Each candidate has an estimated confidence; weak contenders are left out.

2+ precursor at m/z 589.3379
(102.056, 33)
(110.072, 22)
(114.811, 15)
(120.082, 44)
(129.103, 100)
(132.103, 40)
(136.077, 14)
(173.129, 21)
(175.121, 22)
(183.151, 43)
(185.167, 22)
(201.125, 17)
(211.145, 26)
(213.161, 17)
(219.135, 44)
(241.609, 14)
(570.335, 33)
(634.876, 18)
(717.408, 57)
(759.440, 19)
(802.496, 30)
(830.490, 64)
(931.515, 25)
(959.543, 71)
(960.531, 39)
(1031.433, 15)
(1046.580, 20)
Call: TRLQAFLESL
Estimated probability: 99%
Molecular formula: C53H88N14O16
Calculated mass: 1176.6503 Da
Precursor mass error: +9.3 ppm
Matched intensity: 51%
Bond coverage: 5 of 9
Organism: Acididesulfobacillus acetoxydans
Observed mass: 1176.661 Da
Order taken from the database: T1-A5
Fragment annotation: 132.103 -> y1, 219.135 -> y2, 570.335 -> b5, 717.408 -> b6, 830.490 -> b7, 959.543 -> b8, 1046.580 -> b9, 201.125 -> y2-H2O, 802.496 -> a7, 102.056 -> Imm-E, 120.082 -> Imm-F

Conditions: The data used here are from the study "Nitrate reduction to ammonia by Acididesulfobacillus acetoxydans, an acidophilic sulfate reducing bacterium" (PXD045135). The sample was prepared from Acididesulfobacillus acetoxydans. Sample details: strain: DSM 29876; material: cells; medium: anoxic basal medium with glycerol and yeast extract; time: mid-exponential phase; treatment: sulfate as electron acceptor (20 mM sulfate). Protease: trypsin. The peptide ions were fragmented by HCD; the mass spectrometer was Orbitrap Exploris 480.